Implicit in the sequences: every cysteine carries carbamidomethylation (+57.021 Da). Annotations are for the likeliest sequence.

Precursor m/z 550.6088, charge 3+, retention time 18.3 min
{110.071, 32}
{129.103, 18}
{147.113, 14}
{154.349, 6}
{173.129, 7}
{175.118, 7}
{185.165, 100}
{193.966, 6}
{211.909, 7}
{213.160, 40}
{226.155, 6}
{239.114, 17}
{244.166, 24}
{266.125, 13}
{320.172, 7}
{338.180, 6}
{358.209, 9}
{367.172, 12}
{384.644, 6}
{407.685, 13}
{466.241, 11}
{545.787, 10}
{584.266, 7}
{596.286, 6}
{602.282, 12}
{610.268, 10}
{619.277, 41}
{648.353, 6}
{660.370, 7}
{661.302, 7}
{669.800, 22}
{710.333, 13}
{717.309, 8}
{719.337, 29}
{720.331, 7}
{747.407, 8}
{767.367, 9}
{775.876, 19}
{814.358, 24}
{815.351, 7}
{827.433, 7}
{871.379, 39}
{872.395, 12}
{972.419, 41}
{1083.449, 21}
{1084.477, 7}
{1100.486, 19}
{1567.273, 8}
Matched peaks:
  110.071 immonium H
  129.103 y(1)-H2O
  147.113 y(1)
  185.165 a(2)
  213.160 b(2)
  226.155 y(2)-H2O
  239.114 TH internal
  244.166 y(2)
  266.125 HQ internal
  320.172 VTH-H2O internal
  338.180 VTH internal
  358.209 y(3)
  367.172 THQ internal
  407.685 y(7)++
  466.241 VTHQ internal
  584.266 y(5)-H2O
  602.282 y(5)
  610.268 y(11)-H2O++
  619.277 y(11)++
  669.800 y(12)++
  710.333 y(13)-H2O++
  717.309 y(6)
  719.337 y(13)++
  767.367 y(14)-NH3++
  775.876 y(14)++
  814.358 y(7)
  871.379 y(8)
  972.419 y(9)
  1083.449 y(10)-NH3
  1100.486 y(10)
Call: VLVTHQTGPDEDNPK (prob. 99%)
Chemical formula: C70H112N20O26 | Monoisotopic mass: 1648.8057 Da | Precursor error: -0.7 ppm | Explained intensity: 83% | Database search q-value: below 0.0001 | Taxon: Mus musculus | Measured neutral mass: 1648.805 Da | Residues the ladder does not order: E11-D12

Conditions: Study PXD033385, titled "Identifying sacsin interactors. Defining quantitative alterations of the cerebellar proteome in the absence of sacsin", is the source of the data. Species listed for the study: Homo sapiens and Mus musculus. The proteins underwent trypsin digestion. How were the ions fragmented? By HCD.